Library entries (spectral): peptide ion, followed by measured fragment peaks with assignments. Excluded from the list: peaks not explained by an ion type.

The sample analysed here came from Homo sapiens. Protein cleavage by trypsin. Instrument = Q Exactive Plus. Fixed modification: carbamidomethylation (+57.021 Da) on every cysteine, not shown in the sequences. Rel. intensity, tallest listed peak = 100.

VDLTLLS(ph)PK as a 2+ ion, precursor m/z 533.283
mz = 868.512; h = 46; id = y8-H3PO4
mz = 753.488; h = 72; id = y7-H3PO4
mz = 738.377; h = 20; id = y6
mz = 640.400; h = 100; id = y6-H3PO4
mz = 637.337; h = 15; id = y5
mz = 539.354; h = 53; id = y5-H3PO4
mz = 524.244; h = 14; id = y4
mz = 426.270; h = 73; id = y4-H3PO4
mz = 411.164; h = 16; id = y3
mz = 313.187; h = 39; id = y3-H3PO4
mz = 244.165; h = 56; id = y2
mz = 215.102; h = 62; id = b2
mz = 187.108; h = 18; id = a2
mz = 129.102; h = 10; id = y1-H2O
Chance of being right: 99%

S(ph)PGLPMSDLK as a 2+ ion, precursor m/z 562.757
mz = 803.431; h = 26; id = y7
mz = 690.344; h = 95; id = y6
mz = 544.243; h = 19; id = int. PMSDL
mz = 431.159; h = 19; id = int. PMSD
mz = 337.184; h = 13; id = b4-H3PO4
mz = 322.077; h = 15; id = b3
mz = 265.056; h = 13; id = b2
mz = 260.196; h = 31; id = y2
mz = 224.102; h = 100; id = b3-H3PO4
mz = 155.081; h = 7; id = int. PG
mz = 147.112; h = 11; id = y1
mz = 129.102; h = 14; id = y1-H2O
Chance of being right: 99%

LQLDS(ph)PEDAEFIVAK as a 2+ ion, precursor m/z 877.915
mz = 577.369; h = 12; id = y5
mz = 430.300; h = 7; id = y4
mz = 355.232; h = 5; id = b3
mz = 342.129; h = 5; id = int. PED
mz = 317.217; h = 29; id = y3
mz = 242.150; h = 100; id = b2
mz = 225.122; h = 38; id = b2-NH3
mz = 218.149; h = 28; id = y2
mz = 214.155; h = 11; id = a2
mz = 201.122; h = 20; id = y2-NH3
mz = 147.112; h = 10; id = y1
mz = 130.085; h = 7; id = y1-NH3
mz = 129.102; h = 18; id = y1-H2O
mz = 120.081; h = 41; id = immonium F
Chance of being right: 99%